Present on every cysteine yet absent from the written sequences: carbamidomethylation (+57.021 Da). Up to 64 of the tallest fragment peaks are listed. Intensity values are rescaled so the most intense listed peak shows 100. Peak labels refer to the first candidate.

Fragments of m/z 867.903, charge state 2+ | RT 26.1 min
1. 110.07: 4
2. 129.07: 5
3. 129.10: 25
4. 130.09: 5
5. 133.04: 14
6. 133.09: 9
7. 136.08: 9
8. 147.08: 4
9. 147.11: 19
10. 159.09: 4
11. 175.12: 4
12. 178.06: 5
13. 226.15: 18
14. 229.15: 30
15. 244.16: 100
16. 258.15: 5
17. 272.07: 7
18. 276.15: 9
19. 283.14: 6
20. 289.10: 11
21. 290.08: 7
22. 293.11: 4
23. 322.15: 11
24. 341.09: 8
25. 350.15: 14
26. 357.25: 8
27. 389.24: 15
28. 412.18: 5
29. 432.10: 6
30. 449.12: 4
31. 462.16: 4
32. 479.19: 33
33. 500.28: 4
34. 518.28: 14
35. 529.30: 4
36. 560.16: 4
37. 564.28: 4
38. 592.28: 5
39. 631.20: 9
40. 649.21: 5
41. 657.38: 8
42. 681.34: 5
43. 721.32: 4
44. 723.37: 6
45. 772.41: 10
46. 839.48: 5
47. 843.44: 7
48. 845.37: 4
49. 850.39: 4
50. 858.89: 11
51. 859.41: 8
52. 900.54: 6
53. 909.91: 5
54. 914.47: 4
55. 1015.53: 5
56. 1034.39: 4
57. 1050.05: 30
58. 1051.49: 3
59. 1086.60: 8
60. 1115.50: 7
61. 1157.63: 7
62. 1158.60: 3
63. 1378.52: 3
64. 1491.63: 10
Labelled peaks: y1 +K = 147.11 | y2 +P = 244.16 | y3 +L = 357.25 | y8 = 900.54 | y10 +AD = 1086.60 | y11 +A = 1157.63 | y13 2+ +CQ = 723.37 | b2 +EC = 290.08 | b5 +CQA = 649.21 | b9 = 1034.39 | b13 = 1491.63 | y1-H2O = 129.10 | y1-NH3 = 130.09 | y2-H2O = 226.15 | b2-H2O = 272.07 | b3-H2O = 432.10 | b4-H2O = 560.16 | b5-H2O = 631.20 | prec-H2O 2+ = 858.89 | internal-CCQ = 449.12 | imm C(cam) = 133.04
Candidates, best first:
1. ECCQAADKAACLLPK - confident, 99%
Chemical formula: C70H119N21O24S3 | Explained intensity: 45% | Bonds covered: 8 of 14 | Taxon: Homo sapiens

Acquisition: The sample under study is from Homo sapiens. Urine ultrafiltration separating proteins (retentate, digested) from endogenous peptides (filtrate); each fractionated into pooled fractions (3-5, 6, 7-9); LC-MS/MS on Q Exactive, duplicate injections. Recorded for this sample: material: urine; clinical group: healthy; extract: protein fraction (ultrafiltration retentate, digested); fraction: fraction 6; method: LC-MS/MS, Q Exactive. Method used for fragmentation: HCD.